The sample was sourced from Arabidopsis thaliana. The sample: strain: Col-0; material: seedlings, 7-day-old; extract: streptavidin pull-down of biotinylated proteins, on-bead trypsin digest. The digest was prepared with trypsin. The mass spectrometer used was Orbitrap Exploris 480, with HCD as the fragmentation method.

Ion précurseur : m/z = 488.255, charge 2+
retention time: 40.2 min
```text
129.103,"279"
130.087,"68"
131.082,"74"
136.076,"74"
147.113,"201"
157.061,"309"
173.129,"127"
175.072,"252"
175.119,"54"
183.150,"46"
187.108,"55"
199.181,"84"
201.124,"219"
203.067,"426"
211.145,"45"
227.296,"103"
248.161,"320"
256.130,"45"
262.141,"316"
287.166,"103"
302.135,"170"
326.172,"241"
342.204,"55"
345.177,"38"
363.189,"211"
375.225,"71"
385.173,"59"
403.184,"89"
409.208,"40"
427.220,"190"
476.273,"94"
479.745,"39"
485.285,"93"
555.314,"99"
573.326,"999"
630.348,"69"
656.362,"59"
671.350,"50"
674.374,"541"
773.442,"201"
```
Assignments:
- 129.10: y1-H2O
- 130.09: y1-NH3
- 147.11: y1
- 173.13: int VT-CO
- 175.07: a2
- 183.15: int PL-CO
- 201.12: int VT
- 203.07: b2
- 211.15: int PL
- 248.16: y2
- 287.17: y5^2+
- 302.14: b3
- 326.17: int PLD
- 345.18: y3-H2O
- 363.19: y3
- 385.17: b4-H2O
- 403.18: b4
- 427.22: int TPLD
- 476.27: y4
- 479.75: prec-NH3^2+
- 555.31: y5-H2O
- 573.33: y5
- 656.36: y6-H2O
- 674.37: y6
- 773.44: y7
Best candidate: SDVTPLDTK (almost certain)
Modifications: none
Calculated monoisotopic mass: 974.4920 Da
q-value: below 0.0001
Order not fixed by the main ion series: S1-D2